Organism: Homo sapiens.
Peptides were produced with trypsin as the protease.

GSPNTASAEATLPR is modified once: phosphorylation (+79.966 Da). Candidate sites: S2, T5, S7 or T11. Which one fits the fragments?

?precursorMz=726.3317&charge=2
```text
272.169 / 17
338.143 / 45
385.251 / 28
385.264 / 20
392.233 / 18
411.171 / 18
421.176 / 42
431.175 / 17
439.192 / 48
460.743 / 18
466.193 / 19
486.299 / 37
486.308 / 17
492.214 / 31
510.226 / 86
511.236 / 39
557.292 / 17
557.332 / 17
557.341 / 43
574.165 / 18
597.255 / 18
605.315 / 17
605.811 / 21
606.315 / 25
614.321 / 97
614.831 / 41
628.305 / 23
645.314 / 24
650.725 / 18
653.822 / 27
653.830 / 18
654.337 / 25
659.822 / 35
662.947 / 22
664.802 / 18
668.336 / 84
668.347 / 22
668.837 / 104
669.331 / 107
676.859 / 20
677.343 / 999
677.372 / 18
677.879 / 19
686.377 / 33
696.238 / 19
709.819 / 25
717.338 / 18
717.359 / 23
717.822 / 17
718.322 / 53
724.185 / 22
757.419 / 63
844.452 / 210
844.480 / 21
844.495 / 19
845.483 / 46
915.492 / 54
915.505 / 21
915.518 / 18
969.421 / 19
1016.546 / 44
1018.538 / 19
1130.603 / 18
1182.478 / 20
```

Ion(s) y12²⁺ at 614.321 and y10 at 1016.546: match for S2, no match for T5. What is seen for y12²⁺ at 614.321, y8 at 844.452 and y9 at 915.492 fits S2 and does not fit S7. Fits S2, not T11: y12²⁺ at 614.321, y7 at 757.419 and y8 at 844.452. The site of modification is S2; the peptide is GS(ph)PNTASAEATLPR.

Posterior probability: 99%
Ion assignments: 272.169 -> y2; 338.143 -> b4-H3PO4; 385.251 -> y3; 439.192 -> b5-H3PO4; 486.308 -> y4; 510.226 -> b6-H3PO4; 557.341 -> y5; 597.255 -> b7-H3PO4; 605.315 -> y12-H2O²⁺; 605.811 -> y12-NH3²⁺; 606.315 -> y12-NH3²⁺ M+1; 614.321 -> y12²⁺; 677.343 -> p-H3PO4²⁺; 686.377 -> y6; 717.338 -> p-H2O²⁺; 717.822 -> p-NH3²⁺; 757.419 -> y7; 844.452 -> y8; 915.492 -> y9; 969.421 -> b11-H3PO4; 1016.546 -> y10